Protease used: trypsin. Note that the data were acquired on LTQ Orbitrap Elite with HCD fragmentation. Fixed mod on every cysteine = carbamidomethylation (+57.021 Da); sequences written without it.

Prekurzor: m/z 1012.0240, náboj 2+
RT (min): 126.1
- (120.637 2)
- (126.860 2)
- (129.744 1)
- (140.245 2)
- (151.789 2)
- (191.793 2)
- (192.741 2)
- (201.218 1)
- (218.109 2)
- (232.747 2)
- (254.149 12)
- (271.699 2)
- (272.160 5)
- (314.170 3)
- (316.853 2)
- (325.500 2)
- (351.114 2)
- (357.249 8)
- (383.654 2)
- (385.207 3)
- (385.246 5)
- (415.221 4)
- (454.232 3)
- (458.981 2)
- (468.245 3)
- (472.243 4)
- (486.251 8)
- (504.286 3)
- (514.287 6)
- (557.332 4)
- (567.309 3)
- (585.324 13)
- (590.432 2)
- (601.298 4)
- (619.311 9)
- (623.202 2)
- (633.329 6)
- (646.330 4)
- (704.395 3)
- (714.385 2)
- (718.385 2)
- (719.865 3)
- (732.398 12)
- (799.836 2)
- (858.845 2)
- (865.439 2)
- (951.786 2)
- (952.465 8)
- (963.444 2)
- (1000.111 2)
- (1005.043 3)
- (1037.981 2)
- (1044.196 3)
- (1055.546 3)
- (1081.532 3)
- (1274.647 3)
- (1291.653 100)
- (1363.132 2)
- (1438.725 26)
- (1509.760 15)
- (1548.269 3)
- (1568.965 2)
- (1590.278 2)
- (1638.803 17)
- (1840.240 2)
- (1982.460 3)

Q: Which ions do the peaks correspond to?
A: y7 = 865.439, y11 = 1291.653, y11(2+) = 646.330, y12 = 1438.725, y12(2+) = 719.865, y13 = 1509.760, y14 = 1638.803, b3 = 272.160, b4 = 385.246, b5 = 514.287, b6 = 585.324, b7 = 732.398, b3-H2O = 254.149, b6-H2O = 567.309, b7-H2O = 714.385, a4 = 357.249, a6 = 557.332, a7 = 704.395, internal-AIE = 314.170, internal-AIEA = 385.207, internal-TAIE = 415.221

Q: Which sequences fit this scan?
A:
* VTAIEAFPLESFSQENIK (confident)

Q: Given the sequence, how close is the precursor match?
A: Since the calculated m/z is 1012.0228, the error works out to +1.2 ppm.

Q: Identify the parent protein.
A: ATP synthase subunit delta, mitochondrial (ATP16, Q12165), residues 107 to 124.

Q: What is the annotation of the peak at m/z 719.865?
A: m/z 719.865 represents y12(2+), namely the last 12 residues (FPLESFSQENIK), charge 2+.